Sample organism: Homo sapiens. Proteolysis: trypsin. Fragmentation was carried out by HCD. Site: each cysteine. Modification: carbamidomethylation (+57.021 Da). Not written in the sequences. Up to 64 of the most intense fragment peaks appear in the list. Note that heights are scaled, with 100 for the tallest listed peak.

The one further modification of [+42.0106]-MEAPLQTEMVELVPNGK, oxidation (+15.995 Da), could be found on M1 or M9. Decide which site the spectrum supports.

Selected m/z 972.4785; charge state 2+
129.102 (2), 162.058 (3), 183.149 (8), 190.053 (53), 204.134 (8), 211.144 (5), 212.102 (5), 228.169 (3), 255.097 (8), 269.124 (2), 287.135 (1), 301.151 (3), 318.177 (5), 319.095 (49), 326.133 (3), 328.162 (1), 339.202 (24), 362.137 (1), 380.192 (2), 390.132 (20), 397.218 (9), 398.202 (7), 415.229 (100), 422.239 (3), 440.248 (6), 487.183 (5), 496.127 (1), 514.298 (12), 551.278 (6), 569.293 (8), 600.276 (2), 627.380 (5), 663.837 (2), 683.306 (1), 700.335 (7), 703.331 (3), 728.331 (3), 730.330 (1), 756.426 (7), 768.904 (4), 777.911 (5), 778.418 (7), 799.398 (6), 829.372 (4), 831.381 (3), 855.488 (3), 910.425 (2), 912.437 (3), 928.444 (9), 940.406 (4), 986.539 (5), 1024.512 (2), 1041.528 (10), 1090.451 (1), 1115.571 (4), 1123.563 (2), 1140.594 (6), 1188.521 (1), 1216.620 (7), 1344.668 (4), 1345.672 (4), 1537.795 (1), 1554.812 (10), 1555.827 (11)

Placement on M1 fits b1 at 190.053, b2 at 319.095 and b3 at 390.132; placement on M9 does not. Answer: M1 ([+42.0106]-M[+15.9949]EAPLQTEMVELVPNGK).

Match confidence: firm
Identified fragments: 415.23 -> y4; 190.05 -> b1; 319.10 -> b2; 339.20 -> int PLQ; 390.13 -> b3; 514.30 -> y5; 1555.83 -> y14 13C; 1554.81 -> y14; 397.22 -> y4-H2O; 569.29 -> int PLQTE; 204.13 -> y2; 183.15 -> int PL-CO; 255.10 -> b2-CH4SO; 756.43 -> y7; 398.20 -> y4-NH3; 778.42 -> y14 2+ 13C; 700.34 -> a6; 1216.62 -> y11; 440.25 -> int PLQT; 318.18 -> y3; 212.10 -> int PN; 777.91 -> y14 2+; 211.14 -> int PL; 986.54 -> y9; 627.38 -> y6; 487.18 -> b4; 1115.57 -> y10; 940.41 -> b8-H2O; 1345.67 -> y12 13C; 829.37 -> b7; 1344.67 -> y12; 768.90 -> y14-H2O 2+; 855.49 -> y8; 301.15 -> y3-NH3; 162.06 -> a1; 326.13 -> b3-CH4SO; 728.33 -> b6; 600.28 -> b5; 269.12 -> int PNG; 129.10 -> y1-H2O; 663.84 -> y12-H2O 2+; 362.14 -> a3; 1537.80 -> y14-NH3; 1188.52 -> b10